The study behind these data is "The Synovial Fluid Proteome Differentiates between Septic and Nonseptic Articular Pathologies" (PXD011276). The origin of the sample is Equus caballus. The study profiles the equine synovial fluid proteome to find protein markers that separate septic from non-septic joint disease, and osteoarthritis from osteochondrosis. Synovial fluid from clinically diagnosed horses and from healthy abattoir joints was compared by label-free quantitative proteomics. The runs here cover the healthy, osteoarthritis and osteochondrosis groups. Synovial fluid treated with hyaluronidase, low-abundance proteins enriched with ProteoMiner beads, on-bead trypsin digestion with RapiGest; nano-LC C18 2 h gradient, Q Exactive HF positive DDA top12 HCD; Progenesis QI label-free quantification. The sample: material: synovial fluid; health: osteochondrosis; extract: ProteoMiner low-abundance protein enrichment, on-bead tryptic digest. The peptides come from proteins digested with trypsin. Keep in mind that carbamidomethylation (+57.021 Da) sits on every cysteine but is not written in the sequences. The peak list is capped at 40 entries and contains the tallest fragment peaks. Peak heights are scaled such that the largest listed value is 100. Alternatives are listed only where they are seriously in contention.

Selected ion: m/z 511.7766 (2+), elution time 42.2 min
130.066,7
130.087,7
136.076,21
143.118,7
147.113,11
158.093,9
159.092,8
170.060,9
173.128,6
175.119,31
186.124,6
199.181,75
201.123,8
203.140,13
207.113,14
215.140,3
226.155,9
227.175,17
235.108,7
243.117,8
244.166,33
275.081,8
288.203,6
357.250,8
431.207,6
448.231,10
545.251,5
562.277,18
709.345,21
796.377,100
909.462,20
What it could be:
* ILSFNCLR: 0.99
Modifications: only the fixed ones
Formula: C45H75N13O12S
Matched intensity: 71%
Cleavages seen: 7 of 7
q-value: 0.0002
From protein: Sushi domain-containing protein (A0A3Q2HSL5)
Location: 384-391
Order taken from the database: none
Explained peaks:
- y1+ +R, 175.12
- y2+ +L, 288.20
- y3+ +C, 448.23
- y4+ +N, 562.28
- y5+ +F, 709.35
- y6+ +S, 796.38
- y7+ +L, 909.46
- b2+ +IL, 227.18
- y1-NH3+, 158.09
- y3-NH3+, 431.21
- y4-NH3+, 545.25
- a2+, 199.18
- LS-CO internal, 173.13
- LS internal, 201.12
- SF-CO internal, 207.11
- SF internal, 235.11
- NC internal, 275.08